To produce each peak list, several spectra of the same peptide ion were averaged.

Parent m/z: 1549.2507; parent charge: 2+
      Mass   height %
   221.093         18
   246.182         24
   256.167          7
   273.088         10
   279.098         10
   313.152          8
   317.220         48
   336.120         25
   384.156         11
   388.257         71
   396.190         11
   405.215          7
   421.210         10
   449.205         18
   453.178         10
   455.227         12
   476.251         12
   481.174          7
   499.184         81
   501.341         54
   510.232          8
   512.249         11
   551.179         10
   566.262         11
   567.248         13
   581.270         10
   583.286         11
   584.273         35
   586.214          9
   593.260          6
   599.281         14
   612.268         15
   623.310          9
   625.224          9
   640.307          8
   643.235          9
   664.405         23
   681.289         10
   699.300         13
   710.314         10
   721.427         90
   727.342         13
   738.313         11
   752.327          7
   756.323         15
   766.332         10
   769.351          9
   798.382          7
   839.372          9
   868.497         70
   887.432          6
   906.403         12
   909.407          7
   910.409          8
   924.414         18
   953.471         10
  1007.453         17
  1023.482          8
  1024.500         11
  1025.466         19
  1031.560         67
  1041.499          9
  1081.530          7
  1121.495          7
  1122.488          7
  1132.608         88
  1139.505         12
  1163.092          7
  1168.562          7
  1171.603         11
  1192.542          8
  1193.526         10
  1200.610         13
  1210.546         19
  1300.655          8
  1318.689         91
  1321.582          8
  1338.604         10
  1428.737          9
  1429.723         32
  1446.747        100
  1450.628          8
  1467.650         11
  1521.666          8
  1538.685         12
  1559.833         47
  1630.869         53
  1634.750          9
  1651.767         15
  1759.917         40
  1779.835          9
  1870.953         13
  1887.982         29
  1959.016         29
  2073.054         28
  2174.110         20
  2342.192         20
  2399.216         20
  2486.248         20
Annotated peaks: b2 (221.093), y2 (246.182), internal LAA (256.167), internal YD (279.098), internal SGPA (313.152), y3 (317.220), internal GYD (336.120), b3 (384.156), y4 (388.257), internal GYLA (405.215), internal GYDI (449.205), internal PATNA (455.227), b4-H2O (481.174), b4 (499.184), y5 (501.341), internal PATNAQ (583.286), a5 (584.273), b5 (612.268), y6 (664.405), b6-H2O (681.289), b6 (699.300), y7 (721.427), b7-H2O (738.313), b7 (756.323), y8 (868.497), b9-H2O (906.403), b9 (924.414), b10-H2O (1007.453), b10 (1025.466), y9 (1031.560), b11-H2O (1121.495), b11-NH3 (1122.488), y10 (1132.608), b11 (1139.505), y21-NH3 2+ (1163.092), y21 2+ (1171.603), b12-H2O (1192.542), b12-NH3 (1193.526), b12 (1210.546), y11 (1318.689), b13-NH3 (1321.582), b13 (1338.604), y12-H2O (1428.737), y12-NH3 (1429.723), y12 (1446.747), b14-NH3 (1450.628), b14 (1467.650), b15-NH3 (1521.666), b15 (1538.685), y13 (1559.833), y14 (1630.869), b16-NH3 (1634.750), b16 (1651.767), y15 (1759.917), b17 (1779.835), y16-NH3 (1870.953), y16 (1887.982), y17 (1959.016), y18 (2073.054), y19 (2174.110), y21 (2342.192), y22 (2399.216), y23 (2486.248)
Likeliest peptide: YGYDISGPATNAQEAIQWTYFGYLAAVK [0.98]
Modified residues: none
Calculated mass: 3096.4869 Da
Order not fixed by the main ion series: Y1-G2, P8-A9, V27-K28

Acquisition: The sample comes from Escherichia coli. Spectra were acquired by HCD fragmentation.